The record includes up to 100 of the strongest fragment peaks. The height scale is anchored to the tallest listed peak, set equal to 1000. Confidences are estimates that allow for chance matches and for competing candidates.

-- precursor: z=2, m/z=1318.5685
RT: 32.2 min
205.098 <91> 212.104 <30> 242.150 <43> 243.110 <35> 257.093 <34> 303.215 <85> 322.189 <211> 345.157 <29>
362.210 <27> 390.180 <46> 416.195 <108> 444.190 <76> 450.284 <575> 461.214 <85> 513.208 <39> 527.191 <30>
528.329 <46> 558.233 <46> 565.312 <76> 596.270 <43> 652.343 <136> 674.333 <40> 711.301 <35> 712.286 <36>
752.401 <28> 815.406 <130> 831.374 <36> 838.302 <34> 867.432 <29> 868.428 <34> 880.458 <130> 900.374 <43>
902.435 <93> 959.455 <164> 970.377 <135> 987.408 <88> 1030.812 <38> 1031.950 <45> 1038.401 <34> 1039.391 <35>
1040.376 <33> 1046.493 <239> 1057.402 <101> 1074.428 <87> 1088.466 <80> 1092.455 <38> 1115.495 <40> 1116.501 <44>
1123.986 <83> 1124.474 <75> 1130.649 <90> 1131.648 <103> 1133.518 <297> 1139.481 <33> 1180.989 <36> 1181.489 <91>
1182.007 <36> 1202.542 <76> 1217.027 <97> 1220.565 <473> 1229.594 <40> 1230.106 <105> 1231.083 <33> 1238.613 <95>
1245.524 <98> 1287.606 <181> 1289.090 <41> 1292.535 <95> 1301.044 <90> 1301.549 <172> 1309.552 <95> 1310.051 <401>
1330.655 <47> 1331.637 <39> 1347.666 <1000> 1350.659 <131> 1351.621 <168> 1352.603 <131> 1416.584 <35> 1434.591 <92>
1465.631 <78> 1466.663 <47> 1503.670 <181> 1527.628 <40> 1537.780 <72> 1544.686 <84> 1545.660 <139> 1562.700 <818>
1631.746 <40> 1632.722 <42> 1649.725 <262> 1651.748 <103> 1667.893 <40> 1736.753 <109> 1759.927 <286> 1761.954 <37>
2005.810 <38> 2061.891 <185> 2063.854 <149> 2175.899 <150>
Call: FGANANGN(-nh3)GNSSPNMSSSGSYSDFRK [0.30] or FGANANGNGN(-nh3)SSPNMSSSGSYSDFRK [0.30] or FGANAN(-nh3)GNGNSSPNMSSSGSYSDFRK [0.15]
Peak identities, taking the likeliest candidate: y2 (303.215), y3 (450.284), y4 (565.312), y5 (652.343), y6 (815.406), y7 (902.435), y8 (959.455), y9 (1046.493), y10 (1133.518), y11 (1220.565), y12 (1351.621), y13 (1465.631), y14 (1562.700), y15 (1649.725), y16 (1736.753), y20 (2061.891), y21 (2175.899), y21^2 (1088.466), y22^2 (1123.986), y23^2 (1180.989), b2 (205.098), b4 (390.180), b5 (461.214), b10 (900.374), b11 (987.408), b12 (1074.428), b15 (1416.584), b25^2 (1245.524), y10-H2O (1115.495), y10-NH3 (1116.501), y11-H2O (1202.542), y14-H2O (1544.686), y14-NH3 (1545.660), y15-NH3 (1632.722), b5-NH3 (444.190), b6-NH3 (558.233), b11-NH3 (970.377), b12-NH3 (1057.402), p-H2O^2 (1309.552), p-NH3^2 (1310.051), int. PN (212.104), int. GAN (243.110), y23^2 M+1 (1181.489)

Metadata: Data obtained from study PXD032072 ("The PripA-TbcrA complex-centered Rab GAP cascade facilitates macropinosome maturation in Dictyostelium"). Organism of origin: Dictyostelium discoideum. The study identifies the PripA-TbcrA complex acting as a Rab GAP cascade during macropinosome maturation in Dictyostelium. Proteins bound to PripA-GFP were pulled down with anti-GFP beads, separated by SDS-PAGE, and each lane was cut into three slices for LC-MS/MS. Protein cleavage by trypsin. Setup: Q Exactive, HCD.